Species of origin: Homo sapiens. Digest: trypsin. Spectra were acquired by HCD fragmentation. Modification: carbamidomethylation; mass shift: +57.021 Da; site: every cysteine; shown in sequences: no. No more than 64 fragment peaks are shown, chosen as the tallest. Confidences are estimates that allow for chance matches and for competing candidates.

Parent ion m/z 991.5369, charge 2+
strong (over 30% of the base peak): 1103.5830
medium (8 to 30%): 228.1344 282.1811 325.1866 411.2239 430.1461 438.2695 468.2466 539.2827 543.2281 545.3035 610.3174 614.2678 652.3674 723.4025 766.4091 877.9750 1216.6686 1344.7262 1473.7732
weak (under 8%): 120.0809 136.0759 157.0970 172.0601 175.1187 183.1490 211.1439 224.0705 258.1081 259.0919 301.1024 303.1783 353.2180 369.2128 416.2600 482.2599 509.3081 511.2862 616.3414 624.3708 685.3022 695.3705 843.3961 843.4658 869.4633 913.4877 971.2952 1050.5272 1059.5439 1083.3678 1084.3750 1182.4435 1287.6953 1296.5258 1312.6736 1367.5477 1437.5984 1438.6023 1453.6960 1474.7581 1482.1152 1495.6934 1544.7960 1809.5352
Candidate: (+43.01)-IAPLAEGALPYNLAELQR (prob. 99%)
PTMs: carbamylation on the N-terminus | Molecular formula: C89H144N24O27 | Calculated mass: 1981.0633 Da | Intensity explained: 72% | Bonds covered: 15 of 17 | Organism: Homo sapiens | Order taken from the database: P10-Y11, N12-L13
Peak assignments: 136.0759: imm(Y) | 157.0970: b1 | 175.1187: y1 | 183.1490: internal PL-CO | 211.1439: internal PL | 228.1344: b2 | 258.1081: internal AEG | 282.1811: internal APL | 303.1783: y2 | 325.1866: b3 | 353.2180: internal APLA | 411.2239: internal PLAE | 416.2600: y3 | 438.2695: b4 | 468.2466: internal PLAEG | 509.3081: b5 | 539.2827: internal PLAEGA | 545.3035: y4 | 616.3414: y5 | 695.3705: b7 | 766.4091: b8 | 843.4658: y7 | 869.4633: y16-NH3^2 | 877.9750: y16^2 | 913.4877: y17^2 | 1103.5830: y9 | 1216.6686: y10 | 1287.6953: y11 | 1344.7262: y12 | 1473.7732: y13 | 1544.7960: y14